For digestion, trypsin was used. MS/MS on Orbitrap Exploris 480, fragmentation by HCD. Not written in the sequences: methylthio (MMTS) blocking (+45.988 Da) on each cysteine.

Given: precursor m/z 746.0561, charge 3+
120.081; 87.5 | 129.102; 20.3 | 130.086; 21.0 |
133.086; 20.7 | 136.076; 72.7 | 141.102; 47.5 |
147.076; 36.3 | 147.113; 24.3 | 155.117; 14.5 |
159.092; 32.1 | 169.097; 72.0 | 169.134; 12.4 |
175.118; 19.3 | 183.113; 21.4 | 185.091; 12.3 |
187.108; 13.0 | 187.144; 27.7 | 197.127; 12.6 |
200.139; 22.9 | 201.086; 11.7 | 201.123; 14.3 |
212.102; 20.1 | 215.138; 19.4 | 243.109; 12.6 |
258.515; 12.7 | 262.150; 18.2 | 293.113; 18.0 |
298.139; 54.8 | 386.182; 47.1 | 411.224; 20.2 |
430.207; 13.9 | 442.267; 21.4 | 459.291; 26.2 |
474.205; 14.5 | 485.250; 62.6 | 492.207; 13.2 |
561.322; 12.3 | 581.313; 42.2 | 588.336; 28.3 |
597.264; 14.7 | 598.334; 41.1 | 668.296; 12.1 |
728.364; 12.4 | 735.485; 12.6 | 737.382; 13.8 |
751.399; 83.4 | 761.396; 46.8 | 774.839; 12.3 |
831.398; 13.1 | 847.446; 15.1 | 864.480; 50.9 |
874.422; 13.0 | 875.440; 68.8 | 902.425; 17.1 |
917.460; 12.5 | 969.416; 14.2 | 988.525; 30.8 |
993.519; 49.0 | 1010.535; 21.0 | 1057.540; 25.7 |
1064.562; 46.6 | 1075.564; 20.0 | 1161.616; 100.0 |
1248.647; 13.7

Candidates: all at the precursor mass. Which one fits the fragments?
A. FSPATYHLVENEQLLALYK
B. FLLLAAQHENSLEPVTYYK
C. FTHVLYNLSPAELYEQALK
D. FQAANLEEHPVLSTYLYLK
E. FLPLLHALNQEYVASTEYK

It is C, FTHVLYNLSPAELYEQALK.

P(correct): 99%
Interpreted peaks:
- y1, 147.113
- y4, 459.291
- y5, 588.336
- y6, 751.399
- y7, 864.480
- y8, 993.519
- y9, 1064.562
- y10, 1161.616
- y10++, 581.313
- y11, 1248.647
- b3, 386.182
- b4, 485.250
- b5, 598.334
- b6, 761.396
- b7, 875.440
- b8, 988.525
- b9, 1075.564
- y1-H2O, 129.102
- y1-NH3, 130.086
- y4-NH3, 442.267
- b9-H2O, 1057.540
- a7, 847.446
- int(PA-CO), 141.102
- int(PA), 169.097
- int(LS-H2O), 183.113
- int(SP), 185.091
- int(AE), 201.086
- int(LS), 201.123
- int(YE), 293.113
- int(PAE), 298.139
- int(PAEL), 411.224
- int(YEQA), 492.207
- immonium F, 120.081
- immonium Y, 136.076